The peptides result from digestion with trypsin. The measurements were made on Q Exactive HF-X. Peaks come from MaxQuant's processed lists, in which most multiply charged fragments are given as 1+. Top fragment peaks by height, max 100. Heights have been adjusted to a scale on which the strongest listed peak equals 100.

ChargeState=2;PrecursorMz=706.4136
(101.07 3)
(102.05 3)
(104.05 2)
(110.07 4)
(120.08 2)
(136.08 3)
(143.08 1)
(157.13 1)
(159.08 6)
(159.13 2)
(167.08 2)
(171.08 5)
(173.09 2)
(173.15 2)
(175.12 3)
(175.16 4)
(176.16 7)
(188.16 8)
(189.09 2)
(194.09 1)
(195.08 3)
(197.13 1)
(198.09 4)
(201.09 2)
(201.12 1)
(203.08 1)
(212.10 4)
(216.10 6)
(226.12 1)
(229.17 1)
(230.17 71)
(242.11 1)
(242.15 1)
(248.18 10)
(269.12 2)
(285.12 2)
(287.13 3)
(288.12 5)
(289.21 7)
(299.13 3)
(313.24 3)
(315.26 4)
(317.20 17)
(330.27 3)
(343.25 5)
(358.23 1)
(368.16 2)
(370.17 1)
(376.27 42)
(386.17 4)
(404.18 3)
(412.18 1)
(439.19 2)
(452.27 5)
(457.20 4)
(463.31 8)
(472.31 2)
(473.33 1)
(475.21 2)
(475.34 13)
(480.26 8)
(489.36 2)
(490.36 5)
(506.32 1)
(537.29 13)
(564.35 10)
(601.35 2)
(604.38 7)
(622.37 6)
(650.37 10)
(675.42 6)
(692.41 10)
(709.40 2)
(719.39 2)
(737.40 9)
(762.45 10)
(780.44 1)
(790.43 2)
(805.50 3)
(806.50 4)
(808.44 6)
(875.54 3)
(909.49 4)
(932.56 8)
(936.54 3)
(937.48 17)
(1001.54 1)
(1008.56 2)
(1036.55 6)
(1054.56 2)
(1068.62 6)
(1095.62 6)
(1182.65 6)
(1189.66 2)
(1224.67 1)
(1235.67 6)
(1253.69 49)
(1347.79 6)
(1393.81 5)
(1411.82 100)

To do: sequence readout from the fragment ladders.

With a charge of 2+, the precursor at m/z 706.4136 amounts to 1410.813 Da as a neutral molecule.

Reading from the C-terminal end, the y series starts at water plus a proton (19.018):
y1 376.27: +357.25 = K(+229.16)
y2 475.34: +99.07 = V
y3 604.38: +129.04 = E
y4 675.42: +71.04 = A
y5 762.45: +87.03 = S
y6 875.54: +113.09 = L/I
y7 932.56: +57.02 = G
y8 1095.62: +163.06 = Y
From the final y ion to the whole peptide (MH+): 316.20 = S with the terminal +229.16

b series, N-terminal residue first, counted from a proton (1.007):
b1 317.20: +316.19 = S with the terminal +229.16
b2 480.26: +163.06 = Y
b3 537.29: +57.03 = G
b4 650.37: +113.08 = L/I
b5 737.40: +87.03 = S
b6 808.44: +71.04 = A
b7 937.48: +129.04 = E
b8 1036.55: +99.07 = V
Spacing between the final b ion and MH+ minus water: 357.26 = K(+229.16)

Spectrum assigned to (tmt)-SYGLSAEVK(tmt) (calc. 1410.812 Da). These steps cannot tell L from I.

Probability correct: 0.99
Peak assignments: Imm-E = 102.05, Imm-Y = 136.08, whole tag = 230.17, int(SAE) = 288.12, a1 = 289.21, b1 = 317.20, y1 = 376.27, a2 = 452.27, y2 = 475.34, b2 = 480.26, b3 = 537.29, y3 = 604.38, a4 = 622.37, b4 = 650.37, y4 = 675.42, a5 = 709.40, b5-H2O = 719.39, b5 = 737.40, y5 = 762.45, a6 = 780.44, b6-H2O = 790.43, b6 = 808.44, y6 = 875.54, a7 = 909.49, y7 = 932.56, b7 = 937.48, b8 = 1036.55, y8 = 1095.62, parent = 1411.82